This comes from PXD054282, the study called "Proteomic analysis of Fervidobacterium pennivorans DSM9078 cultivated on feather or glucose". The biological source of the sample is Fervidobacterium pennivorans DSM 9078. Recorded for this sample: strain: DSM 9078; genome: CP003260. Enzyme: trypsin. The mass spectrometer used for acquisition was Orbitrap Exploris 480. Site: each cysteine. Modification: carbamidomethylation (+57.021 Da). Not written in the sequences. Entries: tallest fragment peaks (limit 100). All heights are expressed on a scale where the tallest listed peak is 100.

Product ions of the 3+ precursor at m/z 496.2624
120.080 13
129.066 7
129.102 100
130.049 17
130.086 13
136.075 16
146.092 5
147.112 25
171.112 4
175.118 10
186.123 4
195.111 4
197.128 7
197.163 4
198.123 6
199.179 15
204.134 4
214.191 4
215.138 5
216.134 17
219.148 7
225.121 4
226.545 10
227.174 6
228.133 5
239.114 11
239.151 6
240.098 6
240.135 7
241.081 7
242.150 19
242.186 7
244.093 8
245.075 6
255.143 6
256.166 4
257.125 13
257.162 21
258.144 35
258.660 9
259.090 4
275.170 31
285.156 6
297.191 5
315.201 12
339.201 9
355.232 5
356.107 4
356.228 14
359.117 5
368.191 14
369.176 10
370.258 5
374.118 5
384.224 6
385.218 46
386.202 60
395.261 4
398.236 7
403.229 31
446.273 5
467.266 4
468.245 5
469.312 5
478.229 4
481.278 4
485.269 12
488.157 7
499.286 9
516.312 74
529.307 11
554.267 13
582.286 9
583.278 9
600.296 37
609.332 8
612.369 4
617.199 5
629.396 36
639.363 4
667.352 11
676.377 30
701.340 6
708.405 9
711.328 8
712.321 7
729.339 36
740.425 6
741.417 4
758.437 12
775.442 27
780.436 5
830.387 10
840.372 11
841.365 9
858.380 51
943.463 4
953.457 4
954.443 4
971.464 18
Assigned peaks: 147.112 y1 | 275.170 y2 | 403.229 y3 | 516.312 y4 | 258.660 y4 2+ | 629.396 y5 | 315.201 y5 2+ | 758.437 y6 | 242.186 b2 | 356.228 b3 | 485.269 b4 | 600.296 b5 | 729.339 b6 | 858.380 b7 | 971.464 b8 | 129.102 y1-H2O | 130.086 y1-NH3 | 257.162 y2-H2O | 258.144 y2-NH3 | 385.218 y3-H2O | 386.202 y3-NH3 | 499.286 y4-NH3 | 612.369 y5-NH3 | 740.425 y6-H2O | 741.417 y6-NH3 | 339.201 b3-NH3 | 468.245 b4-NH3 | 582.286 b5-H2O | 711.328 b6-H2O | 840.372 b7-H2O | 953.457 b8-H2O | 954.443 b8-NH3 | 214.191 a2 | 701.340 a6 | 830.387 a7 | 943.463 a8 | 199.179 int LI-CO | 227.174 int LI | 228.133 int LN | 241.081 int EE-H2O | 242.150 int IQ | 244.093 int NE | 245.075 int ED | 257.125 int QQ | 259.090 int EE | 355.232 int LIQ | 356.107 int EDE-H2O | 359.117 int NED | 374.118 int EDE | 488.157 int NEDE
Candidates, best first:
#1 KLNEDEELIQQK	firm
Modified residues: none
Elemental formula: C63H107N17O24
Calculated monoisotopic mass: 1485.7675 Da
Mass error: -1.4 ppm
Bond coverage: 10 of 11
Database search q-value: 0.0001
Taxon: Fervidobacterium pennivorans